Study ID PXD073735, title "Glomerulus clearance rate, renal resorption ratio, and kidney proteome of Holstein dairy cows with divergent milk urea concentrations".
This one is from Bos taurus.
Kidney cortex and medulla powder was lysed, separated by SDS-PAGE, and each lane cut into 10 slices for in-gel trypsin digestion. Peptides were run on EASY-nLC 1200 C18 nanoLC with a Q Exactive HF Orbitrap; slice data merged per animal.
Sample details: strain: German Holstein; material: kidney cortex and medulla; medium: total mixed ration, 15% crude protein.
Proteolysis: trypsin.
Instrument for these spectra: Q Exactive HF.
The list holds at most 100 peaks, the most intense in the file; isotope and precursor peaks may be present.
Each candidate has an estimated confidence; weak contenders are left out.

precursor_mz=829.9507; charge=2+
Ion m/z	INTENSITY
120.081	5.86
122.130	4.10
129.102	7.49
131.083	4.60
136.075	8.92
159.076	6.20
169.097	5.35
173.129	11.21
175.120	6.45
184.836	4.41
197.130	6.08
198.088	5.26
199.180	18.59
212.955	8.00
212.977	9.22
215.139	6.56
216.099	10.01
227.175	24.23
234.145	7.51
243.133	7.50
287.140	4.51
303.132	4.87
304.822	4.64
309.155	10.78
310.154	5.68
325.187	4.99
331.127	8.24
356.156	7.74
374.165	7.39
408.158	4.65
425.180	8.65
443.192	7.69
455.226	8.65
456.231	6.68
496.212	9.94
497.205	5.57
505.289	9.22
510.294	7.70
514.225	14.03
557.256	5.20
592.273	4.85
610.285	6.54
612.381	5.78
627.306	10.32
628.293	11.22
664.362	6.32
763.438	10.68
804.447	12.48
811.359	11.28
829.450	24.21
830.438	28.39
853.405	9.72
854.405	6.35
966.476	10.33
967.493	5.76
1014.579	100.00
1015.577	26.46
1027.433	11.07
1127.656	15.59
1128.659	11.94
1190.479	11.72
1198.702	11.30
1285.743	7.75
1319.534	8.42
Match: ASNTSALPIGEIATVSK, probability 99%
Modified residues: none
Elemental formula: C71H123N19O26
Theoretical neutral mass: 1657.8887 Da
Precursor error: -1.1 ppm
Bond coverage: 8 of 16
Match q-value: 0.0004
Neutral mass: 1657.887 Da
Specificity: one end was not made by the enzyme
Order not shown by the fragments: A1-S2, N3-T4, P8-I9, G10-I12, A13-V15, S16-K17
Explained peaks: y1-H2O at 129.102; a2 at 131.083; b2 at 159.076; int(NT-H2O) at 198.088; int(EI-CO) at 215.139; int(NT) at 216.099; y2 at 234.145; int(EI) at 243.133; b4-H2O at 356.156; b4 at 374.165; b5-H2O at 443.192; y5 at 505.289; int(PIGEI) at 510.294; b6-H2O at 514.225; b7-H2O at 627.306; b7-NH3 at 628.293; y8 at 804.447; y10 at 1014.579; y10+i at 1015.577; y11 at 1127.656; y11+i at 1128.659; y12 at 1198.702; y13 at 1285.743